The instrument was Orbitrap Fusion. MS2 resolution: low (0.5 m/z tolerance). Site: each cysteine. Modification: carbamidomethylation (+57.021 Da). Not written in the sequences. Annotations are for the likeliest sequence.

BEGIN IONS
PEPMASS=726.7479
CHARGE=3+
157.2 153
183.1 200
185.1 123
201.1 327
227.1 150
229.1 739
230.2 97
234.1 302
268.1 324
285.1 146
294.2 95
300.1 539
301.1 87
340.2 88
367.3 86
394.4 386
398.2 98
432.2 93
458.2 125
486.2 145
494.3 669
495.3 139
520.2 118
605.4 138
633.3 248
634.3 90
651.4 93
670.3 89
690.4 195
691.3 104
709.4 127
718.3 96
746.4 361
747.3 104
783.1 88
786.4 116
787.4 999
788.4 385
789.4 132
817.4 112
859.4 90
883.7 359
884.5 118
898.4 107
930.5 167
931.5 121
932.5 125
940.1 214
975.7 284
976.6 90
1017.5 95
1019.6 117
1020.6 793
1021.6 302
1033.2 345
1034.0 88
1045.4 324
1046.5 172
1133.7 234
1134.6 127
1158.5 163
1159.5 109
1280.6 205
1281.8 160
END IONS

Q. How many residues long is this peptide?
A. 19 residues.

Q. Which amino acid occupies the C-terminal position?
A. The residue is lysine (K).

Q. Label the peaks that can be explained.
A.
201.1: a2
229.1: b2
268.1: y2
300.1: b3
394.4: y7++
494.3: y4
495.3: y4 M+1
690.4: y6
691.3: y6 M+1
709.4: y12++
783.1: y13++
787.4: y7
788.4: y7 M+1
883.7: y15++
898.4: b8
940.1: y16++
975.7: y17++
1020.6: y9
1021.6: y9 M+1
1033.2: y18++
1045.4: b9
1046.5: b9 M+1
1133.7: y10
1134.6: y10 M+1
1158.5: b10
1159.5: b10 M+1
1280.6: y11
1281.8: y11 M+1

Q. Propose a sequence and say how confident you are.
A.
1) LDALSNFHFIPK[Label:13C(6)15N(2)]PPVPEIK[Label:13C(6)15N(2)] | 0.99

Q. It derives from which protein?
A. U3 small nucleolar ribonucleoprotein protein MPP10 (MPHOSPH10, O00566), residues 507 to 525.

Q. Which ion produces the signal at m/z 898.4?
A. The signal at m/z 898.4 corresponds to b8, namely the first 8 residues (LDALSNFH), charge 1+.